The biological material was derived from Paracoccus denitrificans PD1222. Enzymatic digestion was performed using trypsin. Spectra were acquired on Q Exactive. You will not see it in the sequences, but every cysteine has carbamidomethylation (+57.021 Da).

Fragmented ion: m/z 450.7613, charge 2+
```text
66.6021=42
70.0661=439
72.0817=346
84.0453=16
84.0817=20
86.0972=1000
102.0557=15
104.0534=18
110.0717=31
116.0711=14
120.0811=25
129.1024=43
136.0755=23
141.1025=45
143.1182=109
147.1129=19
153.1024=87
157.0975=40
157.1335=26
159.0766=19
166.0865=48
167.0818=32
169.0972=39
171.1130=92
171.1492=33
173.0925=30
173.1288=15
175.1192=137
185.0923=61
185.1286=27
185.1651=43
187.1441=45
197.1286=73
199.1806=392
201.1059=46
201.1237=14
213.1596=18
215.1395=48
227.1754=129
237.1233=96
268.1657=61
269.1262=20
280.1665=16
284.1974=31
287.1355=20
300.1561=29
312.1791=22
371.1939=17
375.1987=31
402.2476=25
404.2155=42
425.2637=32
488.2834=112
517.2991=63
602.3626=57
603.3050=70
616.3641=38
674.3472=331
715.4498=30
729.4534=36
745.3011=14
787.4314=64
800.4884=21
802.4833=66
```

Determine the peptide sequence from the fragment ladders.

Precursor: m/z 450.7613; charge: 2+; neutral mass: 899.508 Da.

y series, reading in from the C-terminus, initial value water plus a proton (19.018):
y1 175.1192: +156.1014 = R
y3 375.1987: +200.0795 = possibly A + E (order not shown)
y4 488.2834: +113.0847 = L/I
y5 603.3050: +115.0216 = D
y6 674.3472: +71.0422 = A
y7 787.4314: +113.0842 = L/I
From the end of the y ladder to the whole peptide (MH+): 113.08 = L/I

Sequence with mass gaps: LLADL<200.0795>R. Any L could be I.

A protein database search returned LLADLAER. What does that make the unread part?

200.0795 = AE (calculated 200.080)
Calculated mass 899.508 Da; observed 899.508 Da.

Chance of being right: 99%
Peak assignments:
y(1) +R	175.1192
y(3) +AE	375.1987
y(4) +L	488.2834
y(5) +D	603.3050
y(6) +A	674.3472
y(7) +L	787.4314
b(2) +LL	227.1754
y(2)-17	287.1355
a(2)	199.1806
internal LA-28	157.1335
internal LA	185.1286
internal LAD	300.1561
internal ADLA	371.1939
imm. E-18	84.0453
imm. L/I	86.0972
imm. E	102.0557